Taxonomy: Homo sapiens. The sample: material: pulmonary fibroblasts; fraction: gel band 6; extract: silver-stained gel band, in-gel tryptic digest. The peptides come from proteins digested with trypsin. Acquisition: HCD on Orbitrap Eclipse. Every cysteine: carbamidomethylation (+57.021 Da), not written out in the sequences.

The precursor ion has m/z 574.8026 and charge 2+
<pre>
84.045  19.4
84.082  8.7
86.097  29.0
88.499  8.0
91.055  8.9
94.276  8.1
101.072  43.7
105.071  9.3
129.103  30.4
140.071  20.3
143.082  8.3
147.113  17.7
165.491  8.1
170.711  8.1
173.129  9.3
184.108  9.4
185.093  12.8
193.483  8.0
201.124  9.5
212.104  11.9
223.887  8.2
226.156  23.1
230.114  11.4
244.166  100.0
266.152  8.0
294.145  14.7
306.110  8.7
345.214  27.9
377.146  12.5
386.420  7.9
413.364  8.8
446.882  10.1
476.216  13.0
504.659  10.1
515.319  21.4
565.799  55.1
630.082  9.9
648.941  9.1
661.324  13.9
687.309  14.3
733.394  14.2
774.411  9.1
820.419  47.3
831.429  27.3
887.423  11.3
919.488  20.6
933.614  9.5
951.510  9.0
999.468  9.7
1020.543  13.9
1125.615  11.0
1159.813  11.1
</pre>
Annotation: 84.045 = imm(Q-NH3), 84.082 = imm(K-NH3), 101.072 = a(1), 129.103 = y(1)-H2O, 147.113 = y(1), 173.129 = int TV-CO, 201.124 = int TV, 212.104 = b(2)-H2O, 226.156 = y(2)-H2O, 230.114 = b(2), 244.166 = y(2), 306.110 = int SW[+31.9898], 345.214 = y(3), 377.146 = int SW[+31.9898]A, 476.216 = int VSW[+31.9898]A, 515.319 = y(5), 565.799 = prec-H2O²⁺, 687.309 = b(6)-H2O, 733.394 = y(6), 820.419 = y(7), 887.423 = b(8)-H2O, 919.488 = y(8), 1020.543 = y(9)
Proposed peptides:
1. QTVSW[+31.9898]AVTPK (90%)
Modifications: dioxidation on W5
Elemental formula: C51H81N13O17
Monoisotopic mass: 1147.5873 Da
Cleavages seen: 8 of 9
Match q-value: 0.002
Precursor neutral mass: 1147.591 Da
Stretches of unproven order: A6-V7